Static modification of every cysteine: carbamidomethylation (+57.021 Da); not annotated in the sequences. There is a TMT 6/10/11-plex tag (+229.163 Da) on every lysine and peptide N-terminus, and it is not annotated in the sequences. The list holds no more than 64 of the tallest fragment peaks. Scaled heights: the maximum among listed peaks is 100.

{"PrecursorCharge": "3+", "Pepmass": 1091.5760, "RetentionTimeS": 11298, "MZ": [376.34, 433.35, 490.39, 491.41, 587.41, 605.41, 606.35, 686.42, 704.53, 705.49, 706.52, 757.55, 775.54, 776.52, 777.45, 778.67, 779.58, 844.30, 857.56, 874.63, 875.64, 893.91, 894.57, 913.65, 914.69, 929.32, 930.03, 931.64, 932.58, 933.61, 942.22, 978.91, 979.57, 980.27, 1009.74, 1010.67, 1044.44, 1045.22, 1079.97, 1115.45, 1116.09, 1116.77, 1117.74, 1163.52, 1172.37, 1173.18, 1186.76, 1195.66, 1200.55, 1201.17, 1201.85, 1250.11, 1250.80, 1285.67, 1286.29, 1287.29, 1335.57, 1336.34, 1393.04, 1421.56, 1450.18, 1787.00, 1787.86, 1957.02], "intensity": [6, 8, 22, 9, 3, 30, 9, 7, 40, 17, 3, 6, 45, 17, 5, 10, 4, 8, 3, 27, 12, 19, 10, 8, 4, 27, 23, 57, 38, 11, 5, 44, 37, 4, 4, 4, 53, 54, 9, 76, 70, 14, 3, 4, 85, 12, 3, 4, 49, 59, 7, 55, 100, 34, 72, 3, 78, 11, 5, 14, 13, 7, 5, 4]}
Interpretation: LPGEGAALADACEAMVAVMAALGVAVDGGK
Certainty: high
Next best: none
Mods: only the fixed ones | Molecular formula: C135[13C]8H240N34[15N]2O44S3 | Precursor mass error: +1.3 ppm | Intensity explained: 49% | Source protein: Phosphoribosylformylglycinamidine synthase (PFAS, O15067) | Position in protein: 774-803 | Taxon: Homo sapiens | Order not shown by the fragments: L1-A9, D10-A11, C12-A14
Peaks accounted for: 376.34 is y1 +K; 433.35 is y2 +G; 490.39 is y3 +G; 605.41 is y4 +D; 704.53 is y5 +V; 775.54 is y6 +A; 874.63 is y7 +V; 931.64 is y8 +G; 1186.76 is y11 +AAL; 1009.74 is b9; 1195.66 is b11 +DA; 778.67 is b14^2+ +CEA; 844.30 is b15^2+ +M; 893.91 is b16^2+ +V; 929.32 is b17^2+ +A; 978.91 is b18^2+ +V; 1044.44 is b19^2+ +M; 1079.97 is b20^2+ +A; 1115.45 is b21^2+ +A; 1200.55 is b23^2+ +LG; 1250.11 is b24^2+ +V; 587.41 is y4-H2O; 686.42 is y5-H2O; 757.55 is y6-H2O; 857.56 is y7-NH3; 913.65 is y8-H2O; 491.41 is y3 M+1; 606.35 is y4 M+1; 705.49 is y5 M+1; 776.52 is y6 M+1; 875.64 is y7 M+1; 914.69 is y8-H2O M+1; 932.58 is y8 M+1

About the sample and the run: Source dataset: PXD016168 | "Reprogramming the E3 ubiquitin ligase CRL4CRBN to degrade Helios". The sample derives from Homo sapiens. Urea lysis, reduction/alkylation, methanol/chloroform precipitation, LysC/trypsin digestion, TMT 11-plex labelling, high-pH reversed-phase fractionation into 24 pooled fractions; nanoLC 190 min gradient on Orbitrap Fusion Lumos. The protease used was trypsin. Mass spectrometer: Orbitrap Fusion Lumos. Fragmentation method: CID. Fragment masses are of low resolution, good to about 0.5 m/z.